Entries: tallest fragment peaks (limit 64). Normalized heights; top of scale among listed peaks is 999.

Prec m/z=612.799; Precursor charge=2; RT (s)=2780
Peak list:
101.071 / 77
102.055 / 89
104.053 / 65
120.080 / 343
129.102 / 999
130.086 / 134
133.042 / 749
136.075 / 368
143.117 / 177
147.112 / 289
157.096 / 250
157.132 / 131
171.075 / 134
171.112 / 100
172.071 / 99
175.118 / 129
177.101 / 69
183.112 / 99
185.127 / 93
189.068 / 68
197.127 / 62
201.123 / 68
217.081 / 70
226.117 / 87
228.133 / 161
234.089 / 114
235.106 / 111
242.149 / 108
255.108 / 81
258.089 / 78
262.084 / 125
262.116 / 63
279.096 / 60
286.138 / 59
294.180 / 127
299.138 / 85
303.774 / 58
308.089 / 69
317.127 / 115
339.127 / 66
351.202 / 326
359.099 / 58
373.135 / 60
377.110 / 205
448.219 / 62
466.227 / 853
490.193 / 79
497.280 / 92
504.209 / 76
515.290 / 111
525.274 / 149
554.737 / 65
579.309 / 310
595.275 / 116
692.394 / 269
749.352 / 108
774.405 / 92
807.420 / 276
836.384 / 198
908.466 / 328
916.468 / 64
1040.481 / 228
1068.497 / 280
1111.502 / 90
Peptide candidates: {"GVC[+57.0215]TDLIN[+0.9840]GFK": "99%"}
Modifications: carbamidomethylation on C3 and deamidation on N8
Elemental formula: C53H85N13O18S
Calculated mass: 1223.5856 Da
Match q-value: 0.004
Source protein: Fibropellin-1-like (LOC116291536, A0A6P8HDS9)
Observed mass: 1223.583 Da
What each peak is: 129.102 is a2, 466.227 is y4, 133.042 is immonium C(cam), 120.080 is immonium F, 908.466 is y8, 351.202 is y3, 579.309 is y5, 147.112 is y1, 1068.497 is y9, 807.420 is y7, 692.394 is y6, 157.096 is b2, 377.110 is int(C[+57.0215]TD), 130.086 is y1-NH3, 294.180 is y2, 262.084 is int(C[+57.0215]T), 317.127 is b3, 234.089 is int(C[+57.0215]T-CO), 490.193 is int(C[+57.0215]TDL), 217.081 is int(TD), 448.219 is y4-H2O, 286.138 is int(IN[+0.9840]G), 359.099 is int(C[+57.0215]TD-H2O)

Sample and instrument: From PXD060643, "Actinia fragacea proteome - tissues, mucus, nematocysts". This one is from Actinia fragacea. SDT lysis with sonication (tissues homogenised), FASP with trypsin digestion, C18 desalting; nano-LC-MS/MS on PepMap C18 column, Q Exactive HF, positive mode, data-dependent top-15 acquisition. The digesting enzyme was trypsin. MS instrument: Q Exactive HF.